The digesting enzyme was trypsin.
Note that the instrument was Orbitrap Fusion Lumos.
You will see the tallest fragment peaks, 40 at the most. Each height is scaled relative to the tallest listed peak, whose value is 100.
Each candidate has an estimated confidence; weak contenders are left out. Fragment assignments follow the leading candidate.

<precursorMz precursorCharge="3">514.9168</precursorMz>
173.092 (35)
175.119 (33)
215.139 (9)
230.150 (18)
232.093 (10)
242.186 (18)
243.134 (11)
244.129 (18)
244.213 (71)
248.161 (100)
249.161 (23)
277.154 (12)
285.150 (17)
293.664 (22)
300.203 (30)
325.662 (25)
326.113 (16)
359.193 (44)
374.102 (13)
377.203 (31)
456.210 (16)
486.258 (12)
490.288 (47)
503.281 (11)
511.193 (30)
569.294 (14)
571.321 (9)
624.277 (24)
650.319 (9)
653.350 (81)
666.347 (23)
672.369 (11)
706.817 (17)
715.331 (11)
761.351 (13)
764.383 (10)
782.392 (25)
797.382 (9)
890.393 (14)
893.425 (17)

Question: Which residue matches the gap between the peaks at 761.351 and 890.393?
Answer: Here the gap is 129.042, a match for glutamate (E) with its residue mass of 129.043.

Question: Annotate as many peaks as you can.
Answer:
y2: 248.161
y3: 377.203
y4: 490.288
y5: 653.350
y6: 782.392
y11^2: 715.331
b2: 242.186
b4: 486.258
b6: 761.351
b7: 890.393
y2-H2O: 230.150
y3-H2O: 359.193
y6-H2O: 764.383
y7-NH3: 893.425
y11-NH3^2: 706.817
b5-CH4SO: 569.294
int LE-CO: 215.139
int LE: 243.134
int YL-CO: 249.161
int YL: 277.154

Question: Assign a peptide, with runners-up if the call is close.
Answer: LKEDM(+15.99)QEYLETK
Reliability: 0.99
Other contenders: none

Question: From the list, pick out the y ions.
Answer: y2, y3, y4, y5, y6 and y11.

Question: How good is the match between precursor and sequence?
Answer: Calc. m/z 514.9167, error +0.2 ppm.